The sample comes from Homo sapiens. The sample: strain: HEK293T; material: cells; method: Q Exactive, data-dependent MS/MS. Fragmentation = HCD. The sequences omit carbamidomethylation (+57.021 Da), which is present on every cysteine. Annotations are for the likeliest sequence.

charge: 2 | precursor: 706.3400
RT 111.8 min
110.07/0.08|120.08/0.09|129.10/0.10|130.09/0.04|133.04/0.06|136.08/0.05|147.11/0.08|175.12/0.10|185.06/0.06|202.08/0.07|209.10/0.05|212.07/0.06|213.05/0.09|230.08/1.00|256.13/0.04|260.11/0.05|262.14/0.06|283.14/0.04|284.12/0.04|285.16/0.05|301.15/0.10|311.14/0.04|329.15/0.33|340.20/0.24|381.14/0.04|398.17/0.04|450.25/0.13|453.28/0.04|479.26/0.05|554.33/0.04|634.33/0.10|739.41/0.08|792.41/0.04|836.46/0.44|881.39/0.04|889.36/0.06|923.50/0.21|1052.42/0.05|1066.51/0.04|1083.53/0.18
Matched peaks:
340.20	y3
453.28	y4
554.33	y5
739.41	y8
836.46	y9
923.50	y10
1083.53	y11
230.08	b2
329.15	b3
212.07	b2-H2O
213.05	b2-NH3
311.14	b3-H2O
202.08	a2
301.15	a3
209.10	int HA
260.11	int VC
283.14	int PGGA
110.07	H immonium
133.04	C(cam) immonium
Peptide matches:
- DNVCSPGGATIHAL, probability 0.99
Modified residues: only the fixed ones | Error: +6.6 ppm | Matched intensity: 71% | Species: Homo sapiens | Order taken from the database: D1-N2, G7-A9, H12-L14